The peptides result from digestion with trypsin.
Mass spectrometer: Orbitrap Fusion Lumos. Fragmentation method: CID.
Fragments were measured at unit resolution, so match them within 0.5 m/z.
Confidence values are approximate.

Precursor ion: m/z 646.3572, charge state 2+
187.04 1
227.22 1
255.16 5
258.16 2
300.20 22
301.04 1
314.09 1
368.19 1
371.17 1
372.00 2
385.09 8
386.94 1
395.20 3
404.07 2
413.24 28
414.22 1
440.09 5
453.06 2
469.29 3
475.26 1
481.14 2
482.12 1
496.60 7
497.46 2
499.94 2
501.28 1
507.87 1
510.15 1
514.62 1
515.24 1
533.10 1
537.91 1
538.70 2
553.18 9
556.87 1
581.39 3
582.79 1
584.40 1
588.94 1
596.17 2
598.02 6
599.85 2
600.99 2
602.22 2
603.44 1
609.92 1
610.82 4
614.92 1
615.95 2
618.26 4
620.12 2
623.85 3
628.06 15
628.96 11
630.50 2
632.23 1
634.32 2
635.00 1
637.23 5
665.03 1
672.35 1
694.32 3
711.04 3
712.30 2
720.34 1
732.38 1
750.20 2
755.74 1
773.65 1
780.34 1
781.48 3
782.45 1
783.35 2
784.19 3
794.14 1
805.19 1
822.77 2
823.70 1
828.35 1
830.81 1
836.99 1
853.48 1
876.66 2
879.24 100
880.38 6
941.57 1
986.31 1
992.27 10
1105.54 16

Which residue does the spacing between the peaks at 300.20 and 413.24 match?
The separation is 113.04, consistent with leucine or isoleucine (L/I) at residue mass 113.08.

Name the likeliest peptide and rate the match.
SVLLPALEFM(ox)R - almost certain, 99%

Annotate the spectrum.
b3 at 300.20 | a4 at 385.09 | b4-H2O at 395.20 | b4 at 413.24 | b4 isotope at 414.22 | y7++ at 440.09 | y3 at 469.29 | y8++ at 496.60 | y9++ at 553.18 | b6 at 581.39 | y4 at 598.02 | prec-H2O++ at 637.23 | y7 at 879.24 | y7 isotope at 880.38 | y8 at 992.27 | y9 at 1105.54

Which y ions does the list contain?
y3, y4, y7, y8 and y9.